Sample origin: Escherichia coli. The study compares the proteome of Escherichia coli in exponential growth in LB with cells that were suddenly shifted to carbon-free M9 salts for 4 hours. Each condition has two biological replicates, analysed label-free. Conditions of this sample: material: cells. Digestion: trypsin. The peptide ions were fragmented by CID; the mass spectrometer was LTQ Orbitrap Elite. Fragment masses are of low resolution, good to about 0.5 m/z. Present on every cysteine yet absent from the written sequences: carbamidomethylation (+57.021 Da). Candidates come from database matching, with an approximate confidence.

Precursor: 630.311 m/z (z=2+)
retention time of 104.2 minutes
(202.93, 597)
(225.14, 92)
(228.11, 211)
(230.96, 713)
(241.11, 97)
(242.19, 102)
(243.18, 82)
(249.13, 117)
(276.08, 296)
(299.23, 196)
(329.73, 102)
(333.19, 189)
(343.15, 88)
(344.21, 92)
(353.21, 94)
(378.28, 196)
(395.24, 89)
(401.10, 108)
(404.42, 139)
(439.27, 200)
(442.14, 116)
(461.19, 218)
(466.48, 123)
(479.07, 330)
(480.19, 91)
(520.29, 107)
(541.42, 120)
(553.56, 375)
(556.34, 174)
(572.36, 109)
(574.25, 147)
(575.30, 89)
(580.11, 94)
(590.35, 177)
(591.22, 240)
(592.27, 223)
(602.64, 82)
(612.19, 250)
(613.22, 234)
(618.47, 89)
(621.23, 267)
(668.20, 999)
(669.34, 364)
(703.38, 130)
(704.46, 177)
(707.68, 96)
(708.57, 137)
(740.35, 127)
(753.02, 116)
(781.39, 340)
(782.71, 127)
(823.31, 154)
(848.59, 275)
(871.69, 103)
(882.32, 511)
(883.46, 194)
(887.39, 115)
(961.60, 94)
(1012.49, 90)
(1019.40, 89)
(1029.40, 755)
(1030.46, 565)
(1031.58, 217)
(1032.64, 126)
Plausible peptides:
- MVFTLDNYTR	firm
Formula: C56H86N14O17S
Monoisotopic mass: 1258.6016 Da
Explained intensity: 51%
Cleavages seen: 6 of 9
Protein match: Spermidine/putrescine transport system permease protein PotB (potB, P0AFK4)
Position in protein: 36-45
Measured neutral mass: 1258.607 Da
Order not shown by the fragments: M1-V2, D6-N7, T9-R10
Assigned peaks:
| m/z | ion |
|---|---|
| 202.93 | a2+ |
| 230.96 | b2+ |
| 276.08 | y2+ |
| 378.28 | b3+ |
| 439.27 | y3+ |
| 461.19 | b4-H2O+ |
| 479.07 | b4+ |
| 480.19 | b4+ isotope |
| 574.25 | b5-H2O+ |
| 621.23 | p-H2O++ |
| 668.20 | y5+ |
| 669.34 | y5+ isotope |
| 781.39 | y6+ |
| 882.32 | y7+ |
| 883.46 | y7+ isotope |
| 1029.40 | y8+ |
| 1030.46 | y8+ isotope |